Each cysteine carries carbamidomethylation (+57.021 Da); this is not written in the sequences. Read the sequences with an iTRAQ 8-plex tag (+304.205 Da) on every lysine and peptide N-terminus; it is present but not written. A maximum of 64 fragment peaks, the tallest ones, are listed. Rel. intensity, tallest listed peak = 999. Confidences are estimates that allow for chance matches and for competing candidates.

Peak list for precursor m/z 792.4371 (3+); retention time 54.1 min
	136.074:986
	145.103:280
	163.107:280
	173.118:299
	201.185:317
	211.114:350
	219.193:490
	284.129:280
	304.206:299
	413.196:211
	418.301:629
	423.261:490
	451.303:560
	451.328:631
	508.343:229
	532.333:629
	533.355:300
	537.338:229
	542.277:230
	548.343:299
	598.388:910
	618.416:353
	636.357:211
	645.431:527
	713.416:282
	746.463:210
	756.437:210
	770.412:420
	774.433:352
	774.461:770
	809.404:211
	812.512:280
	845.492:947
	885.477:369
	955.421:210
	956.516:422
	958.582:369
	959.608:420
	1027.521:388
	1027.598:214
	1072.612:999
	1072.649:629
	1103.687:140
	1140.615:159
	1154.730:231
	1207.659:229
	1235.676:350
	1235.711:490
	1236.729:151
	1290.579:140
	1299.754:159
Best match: LNLEAINYLAADGDFK
Posterior probability: 0.99
PTMs: only the fixed ones | Elemental formula: C94[13C]14H171N25[15N]2O32 | Theoretical neutral mass: 2374.2994 Da | Precursor error: -4.2 ppm | Share of listed intensity explained: 45% | Bonds covered: 13 of 15 | Source protein: Galectin (LGALS1, A0ABI8A295) | Position in protein: 178-193 | Species: Felis catus | Stretches of unproven order: D12-G13, F15-K16
Fragment matches: y2 at 598.388; y3 at 713.416; y5 at 885.477; y6 at 956.516; y7 at 1027.521; y8 at 1140.615; b1 at 418.301; b2 at 532.333; b3 at 645.431; b4 at 774.461; b5 at 845.492; b6 at 958.582; b7 at 1072.612; b8 at 1235.711; Y immonium at 136.074

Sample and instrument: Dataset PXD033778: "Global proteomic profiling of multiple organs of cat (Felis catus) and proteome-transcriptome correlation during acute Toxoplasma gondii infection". The sample was sourced from Felis catus. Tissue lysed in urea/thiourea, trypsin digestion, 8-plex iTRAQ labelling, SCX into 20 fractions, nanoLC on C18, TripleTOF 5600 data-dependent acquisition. Conditions of this sample: time: 7 days post-infection. Peptides were produced with trypsin as the protease. Which instrument? TripleTOF 5600.